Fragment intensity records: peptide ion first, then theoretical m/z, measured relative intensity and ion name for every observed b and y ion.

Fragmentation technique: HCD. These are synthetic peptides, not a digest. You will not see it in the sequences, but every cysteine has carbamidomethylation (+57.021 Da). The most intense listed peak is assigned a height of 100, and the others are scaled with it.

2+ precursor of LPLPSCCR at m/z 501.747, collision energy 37
1. 175.119|3 "y1+"
2. 211.144|26 "b2+"
3. 324.228|2 "b3+"
4. 335.150|1 "y2+"
5. 340.136|18 "y5++"
6. 396.678|1 "y6++"
7. 445.205|1 "y7++"
8. 495.180|4 "y3+"
9. 582.212|12 "y4+"
10. 679.265|100 "y5+"
11. 792.349|18 "y6+"
12. 889.402|10 "y7+"

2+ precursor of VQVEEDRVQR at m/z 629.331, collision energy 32
1. 175.119|77 "y1+"
2. 228.134|100 "b2+"
3. 327.203|11 "b3+"
4. 337.191|19 "y5++"
5. 401.712|11 "y6++"
6. 402.246|14 "y3+"
7. 515.767|14 "y8++"
8. 558.347|57 "y4+"
9. 579.797|13 "y9++"
10. 1083.543|50 "b9+"

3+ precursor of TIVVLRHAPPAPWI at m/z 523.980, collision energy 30
1. 132.102|27 "y1+"
2. 215.139|10 "b2+"
3. 314.207|4 "b3+"
4. 318.181|5 "y2+"
5. 410.264|2 "b7++"
6. 413.276|2 "b4+"
7. 415.234|8 "y3+"
8. 445.782|13 "b8++"
9. 494.309|24 "b9++"
10. 542.835|6 "b10++"
11. 578.353|100 "b11++"
12. 626.880|12 "b12++"
13. 628.867|1 "y11++"
14. 678.401|4 "y12++"
15. 680.377|3 "y6+"
16. 682.461|2 "b6+"
17. 719.919|10 "b13++"
18. 819.520|3 "b7+"
19. 890.557|25 "b8+"
20. 987.610|1 "b9+"
21. 1155.700|6 "b11+"

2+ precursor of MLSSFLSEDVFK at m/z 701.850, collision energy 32
1. 147.113|9 "y1+"
2. 245.132|55 "b2+"
3. 294.181|24 "y2+"
4. 332.164|14 "b3+"
5. 393.250|13 "y3+"
6. 419.196|2 "b4+"
7. 492.755|2 "y8++"
8. 508.277|14 "y4+"
9. 566.264|3 "b5+"
10. 636.330|1 "y11++"
11. 637.319|13 "y5+"
12. 724.351|53 "y6+"
13. 837.435|46 "y7+"
14. 984.504|30 "y8+"
15. 1071.536|29 "y9+"
16. 1158.568|100 "y10+"
17. 1271.652|11 "y11+"

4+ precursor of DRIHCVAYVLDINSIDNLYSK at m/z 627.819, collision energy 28
1. 147.113|3 "y1+"
2. 234.145|8 "y2+"
3. 261.643|1 "b4++"
4. 272.135|1 "b2+"
5. 341.658|6 "b5++"
6. 385.219|1 "b3+"
7. 391.192|8 "b6++"
8. 397.208|9 "y3+"
9. 409.882|1 "b10+++"
10. 426.711|23 "b7++"
11. 448.224|1 "b11+++"
12. 470.243|1 "y8++"
13. 485.919|1 "b12+++"
14. 508.243|41 "b8++"
15. 510.292|3 "y4+"
16. 522.278|5 "b4+"
17. 527.264|2 "y9++"
18. 552.944|5 "b14+++"
19. 557.777|41 "b9++"
20. 583.806|1 "y10++"
21. 614.319|11 "b10++"
22. 624.335|10 "y5+"
23. 628.981|1 "b16+++"
24. 671.832|100 "b11++"
25. 682.309|2 "b5+"
26. 728.374|8 "b12++"
27. 739.362|47 "y6+"
28. 781.377|4 "b6+"
29. 785.396|6 "b13++"
30. 798.414|1 "y20+++"
31. 828.912|4 "b14++"
32. 828.928|4 "y14++"
33. 852.446|21 "y7+"
34. 885.454|1 "b15++"
35. 939.478|18 "y8+"
36. 999.989|1 "b17++"
37. 1015.478|4 "b8+"
38. 1053.521|12 "y9+"
39. 1056.531|1 "b18++"
40. 1114.546|3 "b9+"
41. 1166.605|1 "y10+"
42. 1227.630|1 "b10+"
43. 1342.657|2 "b11+"

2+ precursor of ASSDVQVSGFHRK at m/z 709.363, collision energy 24
1. 303.214|22 "y2+"
2. 361.135|26 "b4+"
3. 440.273|21 "y3+"
4. 460.204|25 "b5+"
5. 529.299|62 "y9++"
6. 586.812|9 "y10++"
7. 588.262|26 "b6+"
8. 630.328|42 "y11++"
9. 636.310|29 "b12++"
10. 644.363|31 "y5+"
11. 673.844|22 "y12++"
12. 687.331|26 "b7+"
13. 731.395|100 "y6+"
14. 830.463|42 "y7+"
15. 958.522|69 "y8+"
16. 1057.590|9 "y9+"